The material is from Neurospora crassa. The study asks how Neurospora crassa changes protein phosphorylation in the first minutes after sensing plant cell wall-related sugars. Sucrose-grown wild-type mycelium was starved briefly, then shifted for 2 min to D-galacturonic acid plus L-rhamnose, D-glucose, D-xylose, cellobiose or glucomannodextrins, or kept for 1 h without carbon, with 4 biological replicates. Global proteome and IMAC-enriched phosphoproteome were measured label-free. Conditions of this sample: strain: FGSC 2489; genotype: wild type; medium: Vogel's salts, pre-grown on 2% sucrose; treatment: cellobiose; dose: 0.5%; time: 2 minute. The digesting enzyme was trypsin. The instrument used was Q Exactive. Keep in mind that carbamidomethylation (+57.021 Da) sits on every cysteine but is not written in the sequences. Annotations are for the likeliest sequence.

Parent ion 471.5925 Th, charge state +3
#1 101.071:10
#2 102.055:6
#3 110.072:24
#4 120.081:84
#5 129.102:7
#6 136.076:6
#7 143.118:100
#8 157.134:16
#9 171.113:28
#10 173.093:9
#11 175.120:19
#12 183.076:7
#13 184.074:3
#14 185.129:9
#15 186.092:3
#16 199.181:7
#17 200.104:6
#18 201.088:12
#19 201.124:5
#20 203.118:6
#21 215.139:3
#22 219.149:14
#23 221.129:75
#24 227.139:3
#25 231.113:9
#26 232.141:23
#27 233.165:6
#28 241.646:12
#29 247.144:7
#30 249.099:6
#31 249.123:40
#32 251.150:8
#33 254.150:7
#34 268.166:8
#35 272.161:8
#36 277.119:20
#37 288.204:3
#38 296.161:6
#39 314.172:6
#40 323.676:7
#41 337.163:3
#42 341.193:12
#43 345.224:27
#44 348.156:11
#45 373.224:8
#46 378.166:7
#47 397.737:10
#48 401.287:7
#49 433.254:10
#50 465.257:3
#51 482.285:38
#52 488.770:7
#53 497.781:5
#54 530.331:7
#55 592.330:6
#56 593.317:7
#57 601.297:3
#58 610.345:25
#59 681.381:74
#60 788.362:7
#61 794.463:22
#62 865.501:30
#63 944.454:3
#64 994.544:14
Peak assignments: 101.07: imm Q; 102.06: imm E; 110.07: imm H; 120.08: imm F; 143.12: a2; 157.13: int(AI-CO); 171.11: b2; 173.09: int(EA-CO); 175.12: y1; 183.08: int(EA-H2O); 185.13: int(AI); 200.10: int(AQ); 201.09: int(EA); 215.14: int(LT); 221.13: int(TF-CO); 231.11: int(TF-H2O); 232.14: y2; 241.65: y4^2+; 249.12: int(TF); 251.15: int(HL); 254.15: b3-H2O; 272.16: b3; 277.12: int(FE); 296.16: int(EAI-H2O); 314.17: int(EAI); 337.16: int(AQH); 341.19: y6^2+; 345.22: y3; 348.16: int(FEA); 378.17: int(TFE); 397.74: y7^2+; 433.25: y8^2+; 465.26: y4-NH3; 482.29: y4; 488.77: y9-H2O^2+; 497.78: y9^2+; 593.32: y5-NH3; 601.30: b6-H2O; 610.35: y5; 681.38: y6; 794.46: y7; 865.50: y8; 994.54: y9
Call: GLTFEAIAQHLGR (confidence 0.99)
Mods: none
Calculated mass: 1411.7572 Da
Error: -1.1 ppm
Share of listed intensity explained: 87%
Backbone bonds with an ion: 11 of 12
Taxon: Neurospora crassa
Measured neutral mass: 1411.756 Da